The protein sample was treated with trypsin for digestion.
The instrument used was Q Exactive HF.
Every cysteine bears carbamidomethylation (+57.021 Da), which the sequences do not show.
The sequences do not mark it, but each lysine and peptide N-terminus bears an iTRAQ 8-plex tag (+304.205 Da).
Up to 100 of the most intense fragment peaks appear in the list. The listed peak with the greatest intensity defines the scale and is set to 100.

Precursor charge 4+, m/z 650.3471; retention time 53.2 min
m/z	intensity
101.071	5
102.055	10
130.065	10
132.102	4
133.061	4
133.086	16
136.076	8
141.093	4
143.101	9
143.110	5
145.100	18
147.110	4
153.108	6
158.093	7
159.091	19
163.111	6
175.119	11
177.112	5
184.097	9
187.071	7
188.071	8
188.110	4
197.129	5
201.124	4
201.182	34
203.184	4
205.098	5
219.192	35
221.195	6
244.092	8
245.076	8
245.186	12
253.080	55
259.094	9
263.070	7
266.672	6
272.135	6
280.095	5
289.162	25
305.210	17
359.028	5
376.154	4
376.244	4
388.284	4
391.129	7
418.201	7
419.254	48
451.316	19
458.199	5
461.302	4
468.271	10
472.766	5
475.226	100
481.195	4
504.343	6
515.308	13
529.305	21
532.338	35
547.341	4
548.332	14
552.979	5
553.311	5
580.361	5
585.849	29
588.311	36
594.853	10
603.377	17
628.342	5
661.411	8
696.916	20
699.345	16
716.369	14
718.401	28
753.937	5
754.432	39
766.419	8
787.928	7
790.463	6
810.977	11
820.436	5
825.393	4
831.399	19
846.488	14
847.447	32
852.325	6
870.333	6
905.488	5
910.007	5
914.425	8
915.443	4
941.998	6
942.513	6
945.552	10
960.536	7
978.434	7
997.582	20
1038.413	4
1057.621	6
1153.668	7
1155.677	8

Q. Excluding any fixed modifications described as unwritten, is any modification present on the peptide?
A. Yes, it has oxidation on M10.

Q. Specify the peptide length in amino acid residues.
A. Residue count: 18.

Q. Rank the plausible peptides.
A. NLADEIKDLM[+15.9949]DQIGEGGR
Conf.: 0.99

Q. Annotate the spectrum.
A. 101.071 -> Imm-Q; 102.055 -> Imm-E; 158.093 -> y1-NH3; 175.119 -> y1; 187.071 -> int(AD); 244.092 -> int(DQ); 245.076 -> int(DE); 263.070 -> int(M[+15.9949]D); 272.135 -> y3-NH3; 289.162 -> y3; 305.210 -> tag ion; 376.154 -> int(DLM[+15.9949]); 391.129 -> int(M[+15.9949]DQ); 418.201 -> y4; 419.254 -> b1; 458.199 -> y5-NH3; 475.226 -> y5; 504.343 -> a2; 515.308 -> b2-NH3; 532.338 -> b2; 548.332 -> int(KD); 588.311 -> y6; 603.377 -> b3; 696.916 -> b7 2+; 699.345 -> y7-NH3; 716.369 -> y7; 718.401 -> b4; 754.432 -> b8 2+; 790.463 -> int(DEIK); 810.977 -> b9 2+; 831.399 -> y8; 847.447 -> b5; 941.998 -> b11 2+; 942.513 -> b6-H2O; 960.536 -> b6; 978.434 -> y9